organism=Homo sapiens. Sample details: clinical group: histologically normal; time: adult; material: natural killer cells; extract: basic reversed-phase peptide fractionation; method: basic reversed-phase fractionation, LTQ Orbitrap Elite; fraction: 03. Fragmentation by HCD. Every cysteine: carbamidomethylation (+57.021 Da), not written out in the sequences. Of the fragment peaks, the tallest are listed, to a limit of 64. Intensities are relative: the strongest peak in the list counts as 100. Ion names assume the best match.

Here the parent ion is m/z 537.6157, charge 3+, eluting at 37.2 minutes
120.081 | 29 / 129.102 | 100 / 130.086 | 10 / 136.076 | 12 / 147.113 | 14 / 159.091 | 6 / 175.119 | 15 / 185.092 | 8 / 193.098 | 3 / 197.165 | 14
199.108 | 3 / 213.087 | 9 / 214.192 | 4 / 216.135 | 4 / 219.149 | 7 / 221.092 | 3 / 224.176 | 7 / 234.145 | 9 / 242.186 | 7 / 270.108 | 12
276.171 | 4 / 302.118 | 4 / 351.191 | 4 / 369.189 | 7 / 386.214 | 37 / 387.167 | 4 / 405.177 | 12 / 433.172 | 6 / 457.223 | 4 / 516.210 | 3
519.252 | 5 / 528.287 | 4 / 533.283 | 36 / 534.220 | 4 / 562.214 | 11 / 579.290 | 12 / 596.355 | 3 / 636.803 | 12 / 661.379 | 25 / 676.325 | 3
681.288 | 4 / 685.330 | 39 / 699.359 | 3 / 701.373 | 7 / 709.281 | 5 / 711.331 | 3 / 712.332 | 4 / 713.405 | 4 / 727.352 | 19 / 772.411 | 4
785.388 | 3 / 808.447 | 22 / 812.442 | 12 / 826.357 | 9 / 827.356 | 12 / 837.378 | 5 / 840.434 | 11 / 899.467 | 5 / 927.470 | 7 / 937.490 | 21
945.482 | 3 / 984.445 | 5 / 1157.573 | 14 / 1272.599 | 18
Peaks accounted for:
175.119: y1
386.214: y3
533.283: y4
661.379: y5
808.447: y6
937.490: y7
1157.573: y9
579.290: y9(2+)
1272.599: y10
636.803: y10(2+)
685.330: y11(2+)
457.223: y11(3+)
242.186: b2
369.189: y3-NH3
676.325: y11-H2O(2+)
224.176: b2-H2O
785.388: b7-H2O
214.192: a2
185.092: internal PD-CO
193.098: internal GY-CO
213.087: internal PD
221.092: internal GY
270.108: internal PDG
276.171: internal FK
433.172: internal PDGY
562.214: internal PDGYE
709.281: internal PDGYEF
120.081: imm. F
136.076: imm. Y
Candidate peptides: {"KLPDGYEFKFPNR": "99%"}
Elemental formula: C76H111N19O20; Precursor mass error: -0.0 ppm; Matched intensity: 54%; Bonds covered: 9 of 12; Protein: Galectin-1 (LGALS1, P09382); Position in protein: 100-112; Observed mass: 1609.825 Da; Order not shown by the fragments: K1-L2, G5-Y6, P11-N12